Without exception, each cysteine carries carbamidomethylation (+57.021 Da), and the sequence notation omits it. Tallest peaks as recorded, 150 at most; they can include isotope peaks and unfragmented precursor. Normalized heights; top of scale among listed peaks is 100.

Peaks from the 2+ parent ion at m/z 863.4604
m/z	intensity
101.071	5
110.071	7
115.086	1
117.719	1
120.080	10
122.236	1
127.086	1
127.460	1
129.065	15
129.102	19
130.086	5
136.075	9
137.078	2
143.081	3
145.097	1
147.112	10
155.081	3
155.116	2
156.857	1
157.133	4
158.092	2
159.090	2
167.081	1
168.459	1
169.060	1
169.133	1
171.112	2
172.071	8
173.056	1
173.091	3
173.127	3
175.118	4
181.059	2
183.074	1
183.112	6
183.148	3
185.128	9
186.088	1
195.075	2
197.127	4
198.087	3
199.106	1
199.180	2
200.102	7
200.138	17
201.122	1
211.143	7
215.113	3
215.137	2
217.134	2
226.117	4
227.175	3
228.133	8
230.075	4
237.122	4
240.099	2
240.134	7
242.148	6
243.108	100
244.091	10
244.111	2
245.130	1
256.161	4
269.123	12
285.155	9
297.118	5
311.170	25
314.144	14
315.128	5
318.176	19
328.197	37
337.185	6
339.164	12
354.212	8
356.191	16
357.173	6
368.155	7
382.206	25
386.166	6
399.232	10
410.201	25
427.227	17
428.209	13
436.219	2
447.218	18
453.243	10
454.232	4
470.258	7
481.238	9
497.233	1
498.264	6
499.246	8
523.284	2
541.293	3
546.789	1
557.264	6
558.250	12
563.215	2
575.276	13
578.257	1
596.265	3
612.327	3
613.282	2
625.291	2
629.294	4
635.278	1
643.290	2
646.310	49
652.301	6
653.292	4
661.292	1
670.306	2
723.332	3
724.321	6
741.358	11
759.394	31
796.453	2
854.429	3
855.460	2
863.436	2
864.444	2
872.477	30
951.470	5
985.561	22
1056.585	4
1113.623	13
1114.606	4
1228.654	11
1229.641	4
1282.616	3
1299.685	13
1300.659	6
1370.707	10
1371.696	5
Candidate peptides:
1. AGNIAADGAIIIAQEGNK	0.99
Modified residues: none | Calculated monoisotopic mass: 1724.9057 Da | Precursor mass error: +0.3 ppm | Intensity explained: 67% | Backbone bonds with an ion: 15 of 17 | Precursor neutral mass: 1724.906 Da
Annotation: b3+ = 243.108, y6+ = 646.310, a4+ = 328.197, y7+ = 759.394, y8+ = 872.477, b5-NH3+ = 410.201, y9+ = 985.561, y1-H2O+ = 129.102, y3+ = 318.176, y4+ = 447.218, int NI-CO = 200.138, b5+ = 427.227, b4+ = 356.191, b2+ = 129.065, y11+ = 1113.623, y13+ = 1299.685, y5+ = 575.276, b4-NH3+ = 339.164, y5-NH3+ = 558.250, y12+ = 1228.654, int ADG = 244.091, a5+ = 399.232, y14+ = 1370.707, y1+ = 147.112, int IA = 185.128, b6-NH3+ = 481.238, int GNI = 285.155, int NI = 228.133, int GN = 172.071, int AQ = 200.102, b6+ = 498.264, int GAI = 242.148, b9-NH3+ = 724.321, y5-H2O+ = 557.264, int AQEG = 386.166, int DGAI = 357.173, b8-H2O+ = 652.301, int QEG = 315.128, int QEG-H2O = 297.118, y1-NH3+ = 130.086, a2+ = 101.071, b8-NH3+ = 653.292, int IA-CO = 157.133, b10+ = 854.429, b9-H2O+ = 723.332, int AA = 143.081, b7-NH3+ = 596.265, a3+ = 215.113, int II = 227.175, y8-NH3+ = 855.460, int II-CO = 199.180, b8+ = 670.306, b3+ 13C = 244.111, int DG = 173.056, int AA-CO = 115.086

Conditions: Digestion protease: trypsin. The instrument was Q Exactive. The software merged each recognised isotope cluster into one peak at charge 1.